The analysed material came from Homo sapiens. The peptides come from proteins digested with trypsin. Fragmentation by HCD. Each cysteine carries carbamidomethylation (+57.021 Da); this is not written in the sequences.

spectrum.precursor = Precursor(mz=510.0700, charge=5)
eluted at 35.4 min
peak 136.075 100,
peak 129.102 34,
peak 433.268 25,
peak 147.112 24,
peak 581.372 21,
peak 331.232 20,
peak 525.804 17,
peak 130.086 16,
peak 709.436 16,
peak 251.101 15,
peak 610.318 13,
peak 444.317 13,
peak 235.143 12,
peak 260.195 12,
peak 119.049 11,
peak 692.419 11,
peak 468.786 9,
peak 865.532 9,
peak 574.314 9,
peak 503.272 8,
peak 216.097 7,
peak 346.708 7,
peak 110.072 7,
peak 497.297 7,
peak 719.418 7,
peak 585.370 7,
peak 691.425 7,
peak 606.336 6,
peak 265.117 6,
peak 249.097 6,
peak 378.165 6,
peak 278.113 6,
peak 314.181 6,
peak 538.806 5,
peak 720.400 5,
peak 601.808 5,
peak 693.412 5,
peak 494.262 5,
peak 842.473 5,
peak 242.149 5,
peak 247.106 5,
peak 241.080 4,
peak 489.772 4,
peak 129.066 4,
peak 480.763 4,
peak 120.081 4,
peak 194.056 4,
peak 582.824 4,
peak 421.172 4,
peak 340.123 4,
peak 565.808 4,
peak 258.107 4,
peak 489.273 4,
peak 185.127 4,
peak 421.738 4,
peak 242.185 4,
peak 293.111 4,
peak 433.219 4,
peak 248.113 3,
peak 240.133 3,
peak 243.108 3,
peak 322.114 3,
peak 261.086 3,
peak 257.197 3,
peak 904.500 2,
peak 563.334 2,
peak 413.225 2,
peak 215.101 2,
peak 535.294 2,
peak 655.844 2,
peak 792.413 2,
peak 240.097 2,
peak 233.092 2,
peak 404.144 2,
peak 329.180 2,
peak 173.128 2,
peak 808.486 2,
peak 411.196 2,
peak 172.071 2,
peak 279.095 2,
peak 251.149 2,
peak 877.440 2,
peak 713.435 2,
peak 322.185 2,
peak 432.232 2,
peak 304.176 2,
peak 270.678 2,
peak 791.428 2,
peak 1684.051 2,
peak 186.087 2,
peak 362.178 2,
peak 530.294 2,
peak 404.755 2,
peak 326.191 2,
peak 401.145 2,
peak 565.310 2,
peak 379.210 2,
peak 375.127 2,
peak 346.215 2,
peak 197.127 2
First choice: KKSQIQEYVDYNGGAGVQHIALK
Confidence: 99%
PTMs: none; Elemental formula: C113H180N32O35; Error: -6.0 ppm; Protein: 4-hydroxyphenylpyruvate dioxygenase (HPD, P32754); Residues: 248-270; Protein's organism: Homo sapiens; Measured neutral mass: 2545.314 Da
Peaks accounted for:
imm. Y	136.075
b2 2+	129.102
y8 2+	433.268
y1	147.112
y5	581.372
y3	331.232
y11 2+	525.804
y1-NH3	130.086
y6	709.436
internal-DY-CO	251.101
b10 2+	610.318
y4	444.317
y2	260.195
y6-NH3	692.419
y9 2+	468.786
y8	865.532
y12-NH3 2+	574.314
b8 2+	503.272
internal-SQ	216.097
y6-NH3 2+	346.708
imm. H	110.072
y10 2+	497.297
b5	585.370
internal-EY-CO	265.117
internal-YVD	378.165
internal-YN	278.113
b10-NH3 2+	601.808
b8-H2O 2+	494.262
b7	842.473
internal-QI	242.149
internal-GA	129.066
y12 2+	582.824
internal-QEY	421.172
internal-QE	258.107
internal-IA	185.127
b7 2+	421.738
y2-H2O	242.185
internal-EY	293.111
internal-GGAG	243.108
b2	257.197
b7-NH3 2+	413.225
internal-VD	215.101
y13-NH3 2+	655.844
internal-QE-H2O	240.097
internal-SQI	329.180
internal-NG	172.071
internal-DY	279.095
internal-HI	251.149
b6	713.435
internal-HIA	322.185
internal-GGA	186.087
y7 2+	404.755
internal-QHI	379.210